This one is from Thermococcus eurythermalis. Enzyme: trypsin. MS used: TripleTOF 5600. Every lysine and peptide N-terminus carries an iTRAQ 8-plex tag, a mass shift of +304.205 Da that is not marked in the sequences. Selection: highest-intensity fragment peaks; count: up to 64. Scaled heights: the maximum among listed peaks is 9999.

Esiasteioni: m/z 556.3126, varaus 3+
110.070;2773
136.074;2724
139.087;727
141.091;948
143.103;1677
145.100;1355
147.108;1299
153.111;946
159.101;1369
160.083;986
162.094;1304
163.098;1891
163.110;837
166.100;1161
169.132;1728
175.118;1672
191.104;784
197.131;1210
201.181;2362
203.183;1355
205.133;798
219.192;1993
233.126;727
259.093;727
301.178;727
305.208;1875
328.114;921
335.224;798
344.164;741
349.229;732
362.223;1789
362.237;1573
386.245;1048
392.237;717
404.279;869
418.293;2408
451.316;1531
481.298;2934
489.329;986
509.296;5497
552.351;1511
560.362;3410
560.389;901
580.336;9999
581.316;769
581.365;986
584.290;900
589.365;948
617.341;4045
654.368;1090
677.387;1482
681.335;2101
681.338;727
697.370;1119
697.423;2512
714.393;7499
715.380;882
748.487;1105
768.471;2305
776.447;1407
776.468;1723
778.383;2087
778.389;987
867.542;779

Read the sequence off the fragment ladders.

Precursor m/z 556.3126, charge 3+, neutral mass 1665.916 Da.

y fragments, read from the C-terminus, starting with one water and one proton (19.018):
y1 175.118: +156.100 = R
y 584.290: +409.172 = an unresolved gap
y 681.338: +97.048 = P
y 778.389: +97.051 = P
Last y -> MH+ (whole peptide): 888.53 = an unresolved gap

b ladder from the N-terminus, baseline proton = 1.007:
b1 362.237: +361.230 = G with the terminal +304.21
b2 509.296: +147.059 = F
b3 580.336: +71.040 = A
b4 677.387: +97.051 = P
b5 776.468: +99.081 = V

Between the cleavages of b 776.468 and y 778.389, by the precursor mass: 113.07 = L/I

These steps get as far as GFAPVLPP{409.172}R, leaving the gaps open. Each L may be isoleucine.

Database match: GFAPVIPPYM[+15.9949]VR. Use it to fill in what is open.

409.172: YM[+15.9949]V, 409.167 by calculation
Peptide mass: 1665.922 Da (calculated).

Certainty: 0.99
Ions assigned: [(136.07, "imm. Y"), (175.12, "y1"), (362.24, "b1"), (509.30, "b2"), (552.35, "a3"), (580.34, "b3"), (584.29, "y4"), (617.34, "y5-64"), (677.39, "b4"), (681.34, "y5"), (714.39, "y6-64"), (776.47, "b5"), (778.39, "y6")]